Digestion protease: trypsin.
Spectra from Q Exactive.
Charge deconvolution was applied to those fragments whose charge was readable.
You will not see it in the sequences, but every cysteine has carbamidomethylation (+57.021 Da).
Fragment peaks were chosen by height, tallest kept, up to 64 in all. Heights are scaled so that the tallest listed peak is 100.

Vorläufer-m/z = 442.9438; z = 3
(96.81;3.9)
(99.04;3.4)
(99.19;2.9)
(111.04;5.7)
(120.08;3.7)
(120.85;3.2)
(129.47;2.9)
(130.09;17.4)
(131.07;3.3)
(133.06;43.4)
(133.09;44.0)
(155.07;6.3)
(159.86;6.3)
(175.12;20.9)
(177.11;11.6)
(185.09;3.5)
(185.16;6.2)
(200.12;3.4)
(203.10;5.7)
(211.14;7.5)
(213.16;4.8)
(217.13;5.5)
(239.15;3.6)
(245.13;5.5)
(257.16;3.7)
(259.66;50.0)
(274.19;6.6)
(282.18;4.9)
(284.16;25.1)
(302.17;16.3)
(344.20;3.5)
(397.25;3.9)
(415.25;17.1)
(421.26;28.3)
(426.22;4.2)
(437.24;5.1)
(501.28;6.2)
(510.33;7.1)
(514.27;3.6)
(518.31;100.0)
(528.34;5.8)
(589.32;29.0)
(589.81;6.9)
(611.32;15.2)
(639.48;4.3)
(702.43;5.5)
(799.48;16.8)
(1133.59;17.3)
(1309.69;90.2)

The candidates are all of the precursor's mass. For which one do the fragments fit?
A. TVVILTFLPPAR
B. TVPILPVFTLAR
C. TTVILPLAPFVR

Choose C, TTVILPLAPFVR.

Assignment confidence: very high
Fragment assignments: 175.12: y1 +R, 274.19: y2 +V, 421.26: y3 +F, 518.31: y4 +P, 259.66: y4^2, 702.43: y6 +LA, 799.48: y7 +P, 203.10: b2 +TT, 302.17: b3 +V, 415.25: b4 +I, 528.34: b5 +L, 257.16: y2-NH3, 501.28: y4-NH3, 185.09: b2-H2O, 284.16: b3-H2O, 397.25: b4-H2O, 510.33: b5-H2O, 185.16: VI-CO internal, 211.14: LP internal, 213.16: VI internal, 217.13: PF-CO internal, 245.13: PF internal, 282.18: PLA internal, 120.08: imm F